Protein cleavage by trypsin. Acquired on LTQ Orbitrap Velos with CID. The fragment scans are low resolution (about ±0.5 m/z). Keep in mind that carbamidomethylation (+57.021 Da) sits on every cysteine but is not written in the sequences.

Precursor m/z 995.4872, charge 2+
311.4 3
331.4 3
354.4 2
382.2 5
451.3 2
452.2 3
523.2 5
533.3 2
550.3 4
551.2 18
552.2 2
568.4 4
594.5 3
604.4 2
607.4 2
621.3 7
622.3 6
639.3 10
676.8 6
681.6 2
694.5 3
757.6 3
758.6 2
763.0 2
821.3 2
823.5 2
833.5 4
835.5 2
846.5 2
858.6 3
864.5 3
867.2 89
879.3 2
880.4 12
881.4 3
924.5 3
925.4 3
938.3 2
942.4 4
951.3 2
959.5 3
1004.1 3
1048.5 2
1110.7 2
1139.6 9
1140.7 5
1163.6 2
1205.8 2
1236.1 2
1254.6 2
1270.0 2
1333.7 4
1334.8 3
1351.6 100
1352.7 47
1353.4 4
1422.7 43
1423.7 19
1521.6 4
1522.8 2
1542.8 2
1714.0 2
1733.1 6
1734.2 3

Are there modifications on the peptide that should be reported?
Negative.

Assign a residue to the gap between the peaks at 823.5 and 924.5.
That is a gap of 101.0, so it matches threonine (T) (residue mass 101.0).

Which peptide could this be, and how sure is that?
QEPNVAPDSQTETYVALK
How sure: 0.99
Other contenders: -

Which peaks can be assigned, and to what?
- b(4)-H2O+, 451.3
- b(4)-NH3+, 452.2
- b(5)-H2O+, 550.3
- b(5)-NH3+, 551.2
- b(5)-NH3+ 13C, 552.2
- b(6)-H2O+, 621.3
- b(6)+, 639.3
- y(6)+, 694.5
- y(7)+, 823.5
- b(8)-H2O+, 833.5
- y(16)++, 867.2
- y(8)+, 924.5
- b(9)+, 938.3
- b(10)-H2O+, 1048.5
- y(10)+, 1139.6
- y(10)+ 13C, 1140.7
- y(11)+, 1254.6
- y(12)-H2O+, 1333.7
- y(12)-H2O+ 13C, 1334.8
- y(12)+, 1351.6
- y(12)+ 13C, 1352.7
- y(13)+, 1422.7
- y(13)+ 13C, 1423.7
- b(14)-H2O+, 1542.8